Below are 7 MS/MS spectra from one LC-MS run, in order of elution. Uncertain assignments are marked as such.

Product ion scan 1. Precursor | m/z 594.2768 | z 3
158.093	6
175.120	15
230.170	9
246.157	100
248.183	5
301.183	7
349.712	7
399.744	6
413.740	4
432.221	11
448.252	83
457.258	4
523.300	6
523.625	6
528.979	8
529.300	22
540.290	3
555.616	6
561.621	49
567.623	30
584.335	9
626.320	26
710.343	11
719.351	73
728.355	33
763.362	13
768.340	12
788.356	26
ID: (tmt)-AGSRPQS(ph)PSGDADAR
Probability correct: 0.99
Modified residues: a TMT 6/10/11-plex tag on the N-terminus and phosphorylation on S7 | Molecular formula: C65[13C]4H115N23[15N]O29P | Calculated monoisotopic mass: 1779.8104 Da | Precursor error: -1.0 ppm
Marked peaks: y_1-17 158.093 | y_1 175.120 | tag ion 230.170 | y_2 246.157 | b_4^2 301.183 | b_5^2 349.712 | b_6^2 413.740 | y_4 432.221 | b_7-98^2 448.252 | b_9-98^2 540.290 | precursor-98^3 561.621 | b_4-17 584.335 | b_11-98^2 626.320 | b_13-98^2 719.351 | b_13^2 768.340 | y_8 788.356

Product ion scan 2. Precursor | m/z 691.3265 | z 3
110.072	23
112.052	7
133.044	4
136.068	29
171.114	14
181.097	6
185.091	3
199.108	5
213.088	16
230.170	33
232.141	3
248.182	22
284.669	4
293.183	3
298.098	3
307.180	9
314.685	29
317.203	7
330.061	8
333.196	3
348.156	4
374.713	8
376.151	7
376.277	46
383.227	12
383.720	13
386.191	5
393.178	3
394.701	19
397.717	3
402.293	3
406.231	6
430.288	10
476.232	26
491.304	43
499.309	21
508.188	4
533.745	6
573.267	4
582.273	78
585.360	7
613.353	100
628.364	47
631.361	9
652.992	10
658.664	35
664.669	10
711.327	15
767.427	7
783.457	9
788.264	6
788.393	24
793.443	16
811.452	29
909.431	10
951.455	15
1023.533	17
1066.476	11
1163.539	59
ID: (tmt)-SLS(ph)NPTPDYC(cam)HDK(tmt)
Probability correct: 0.98
Modified residues: a TMT 6/10/11-plex tag on the N-terminus, phosphorylation on S3, carbamidomethylation on C10 and a TMT 6/10/11-plex tag on K13 | Molecular formula: C80[13C]8H137N20[15N]2O31PS | Calculated monoisotopic mass: 2070.9488 Da | Precursor error: +4.3 ppm
Marked peaks: imm H 110.072 | imm C(cam) 133.044 | int(PT-28) 171.114 | int(PT-18) 181.097 | int(PD-28) 185.091 | int(PT) 199.108 | int(PD) 213.088 | tag ion 230.170 | int(C(cam)H) 298.098 | y_3^2 314.685 | b_1 317.203 | int(PDY) 376.151 | y_1 376.277 | y_4-17^2 386.191 | y_4^2 394.701 | a_2 402.293 | b_2 430.288 | y_5^2 476.232 | y_2 491.304 | b_3-98 499.309 | y_6^2 533.745 | y_7-18^2 573.267 | y_7^2 582.273 | b_4-98 613.353 | y_3 628.364 | precursor-98^3 658.664 | b_4 711.327 | int(PDYC(cam)HD) 788.264 | y_4 788.393 | b_6-98 811.452 | b_6 909.431 | y_5 951.455 | b_8-98 1023.533 | y_6 1066.476 | y_7 1163.539

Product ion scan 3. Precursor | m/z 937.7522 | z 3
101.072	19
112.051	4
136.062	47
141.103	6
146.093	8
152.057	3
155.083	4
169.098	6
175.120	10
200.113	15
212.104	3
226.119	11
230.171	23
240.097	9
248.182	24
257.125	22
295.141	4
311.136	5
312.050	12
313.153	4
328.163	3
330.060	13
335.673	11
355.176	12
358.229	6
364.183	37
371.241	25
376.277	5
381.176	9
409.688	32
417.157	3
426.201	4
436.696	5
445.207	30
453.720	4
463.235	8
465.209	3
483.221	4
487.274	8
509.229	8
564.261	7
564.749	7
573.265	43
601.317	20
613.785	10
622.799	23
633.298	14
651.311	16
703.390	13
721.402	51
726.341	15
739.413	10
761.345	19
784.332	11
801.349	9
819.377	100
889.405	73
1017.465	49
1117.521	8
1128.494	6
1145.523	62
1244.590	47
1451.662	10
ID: (tmt)-QENC(cam)GAQQVPAGPGTST(ph)PPSS(ph)PVR
Probability correct: 0.60
Close rivals: (tmt)-QENC(cam)GAQQVPAGPGTS(ph)TPPSS(ph)PVR (prob. 0.25); (tmt)-QENC(cam)GAQQVPAGPGT(ph)STPPSS(ph)PVR (prob. 0.10)
These differ only in where the modification sits.
Marked peaks, assuming the first: imm Q 101.072 | int(PA-28) 141.103 | int(GP) 155.083 | int(PA) 169.098 | y_1 175.120 | int(GPG) 212.104 | int(PAG) 226.119 | tag ion 230.171 | int(QQ) 257.125 | int(GPGT) 313.153 | int(AQQ) 328.163 | b_1 358.229 | y_3 371.241 | int(C(cam)GAQ) 417.157 | b_2 487.274 | b_3 601.317 | y_7-98 721.402 | b_4 761.345 | y_15^2 784.332 | b_5-17 801.349 | y_7 819.377 | b_6 889.405 | b_7 1017.465 | a_8 1117.521 | b_8-17 1128.494 | b_8 1145.523 | b_9 1244.590

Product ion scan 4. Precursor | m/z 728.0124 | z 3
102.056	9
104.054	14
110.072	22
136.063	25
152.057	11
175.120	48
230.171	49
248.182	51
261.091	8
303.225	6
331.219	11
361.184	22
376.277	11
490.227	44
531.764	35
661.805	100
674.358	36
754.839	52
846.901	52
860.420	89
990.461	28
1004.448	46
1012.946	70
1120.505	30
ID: (tmt)-TVEDADMELTSRDEGER
Probability correct: 0.90
Modified residues: a TMT 6/10/11-plex tag on the N-terminus | Molecular formula: C84[13C]4H145N24[15N]O37S | Calculated monoisotopic mass: 2181.0058 Da | Precursor error: +4.4 ppm
Marked peaks: imm E 102.056 | imm M 104.054 | y_1 175.120 | tag ion 230.171 | int(ME) 261.091 | a_1 303.225 | b_1 331.219 | y_3 361.184 | y_4 490.227 | y_9^2 531.764 | y_11^2 661.805 | b_4 674.358 | y_13^2 754.839 | b_13^2 846.901 | b_6 860.420 | b_16^2 1004.448 | b_8 1120.505

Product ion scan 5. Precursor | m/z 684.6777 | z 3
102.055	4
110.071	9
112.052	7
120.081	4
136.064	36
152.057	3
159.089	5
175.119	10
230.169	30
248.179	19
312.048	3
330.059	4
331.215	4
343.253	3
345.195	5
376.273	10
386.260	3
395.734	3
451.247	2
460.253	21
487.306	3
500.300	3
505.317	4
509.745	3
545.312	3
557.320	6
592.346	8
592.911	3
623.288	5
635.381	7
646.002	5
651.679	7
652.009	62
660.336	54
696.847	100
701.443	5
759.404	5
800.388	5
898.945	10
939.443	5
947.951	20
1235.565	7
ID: (tmt)-DLSDPFNDEEK(tmt)ER
Probability correct: 0.99
Modified residues: a TMT 6/10/11-plex tag on the N-terminus and a TMT 6/10/11-plex tag on K11 | Molecular formula: C82[13C]8H140N20[15N]2O32 | Calculated monoisotopic mass: 2051.0213 Da | Precursor error: -4.9 ppm
Marked peaks: imm E 102.055 | imm F 120.081 | y_1 175.119 | tag ion 230.169 | y_3^2 331.215 | b_1 345.195 | y_4^2 395.734 | y_5-18^2 451.247 | y_5^2 460.253 | b_3 545.312 | b_4 660.336 | y_9^2 696.847

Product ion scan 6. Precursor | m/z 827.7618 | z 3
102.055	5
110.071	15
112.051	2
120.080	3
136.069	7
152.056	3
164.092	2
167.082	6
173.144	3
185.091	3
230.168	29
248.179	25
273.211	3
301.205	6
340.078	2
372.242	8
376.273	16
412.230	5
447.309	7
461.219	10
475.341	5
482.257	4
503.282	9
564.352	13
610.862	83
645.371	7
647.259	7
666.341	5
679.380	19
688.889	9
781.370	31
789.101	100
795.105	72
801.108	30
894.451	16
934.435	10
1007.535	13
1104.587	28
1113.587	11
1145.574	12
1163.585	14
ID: (tmt)-AAMYDIISS(ph)PSK(tmt)DSTK(tmt)
Probability correct: 0.98
Modified residues: a TMT 6/10/11-plex tag on the N-terminus, phosphorylation on S9, a TMT 6/10/11-plex tag on K12 and a TMT 6/10/11-plex tag on K16 | Molecular formula: C97[13C]12H181N21[15N]3O36PS | Calculated monoisotopic mass: 2480.2842 Da | Precursor error: -8.3 ppm
Marked peaks: int(PS-18) 167.082 | int(PS) 185.091 | tag ion 230.168 | a_1 273.211 | b_1 301.205 | b_2 372.242 | y_1 376.273 | b_3 503.282 | y_3 564.352 | y_7^2 610.862 | y_8-98^2 645.371 | b_4 666.341 | y_4 679.380 | y_9-98^2 688.889 | b_5 781.370 | precursor-98^3 795.105 | b_6 894.451 | b_7 1007.535 | b_9-98 1163.585

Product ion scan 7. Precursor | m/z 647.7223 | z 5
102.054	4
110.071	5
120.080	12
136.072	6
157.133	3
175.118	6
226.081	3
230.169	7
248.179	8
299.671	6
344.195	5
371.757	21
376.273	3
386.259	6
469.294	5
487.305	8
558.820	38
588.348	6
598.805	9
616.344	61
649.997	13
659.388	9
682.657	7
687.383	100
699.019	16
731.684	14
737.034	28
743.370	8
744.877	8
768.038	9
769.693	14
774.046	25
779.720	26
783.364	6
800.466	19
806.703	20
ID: (tmt)-GVTEAIQNFSFRS(ph)QEDMNEPLK(tmt)R
Probability correct: 0.50
Close rivals: (tmt)-GVTEAIQNFS(ph)FRSQEDMNEPLK(tmt)R (prob. 0.45)
These differ only in where the modification sits.
Marked peaks, assuming the first: imm E 102.054 | imm F 120.080 | y_1 175.118 | tag ion 230.169 | y_4^2 371.757 | b_2 386.259 | b_3-18 469.294 | b_3 487.305 | y_7^2 558.820 | a_4 588.348 | b_4 616.344 | a_5 659.388 | y_14^3 682.657 | b_5 687.383 | y_15^3 731.684 | y_10^2 744.877 | y_16^3 769.693 | b_6 800.466

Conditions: Organism(s): Homo sapiens. Recorded for this sample: strain: NCI-H1155; material: cells; health: lung cancer cell line; dose: 1 µM; time: 3 h; extract: IMAC phosphopeptide enrichment; tmt channels: DMSO vehicle, foretinib, cabozantinib (duplicates each). Proteins were cut into peptides with trypsin. Instrument | Q Exactive.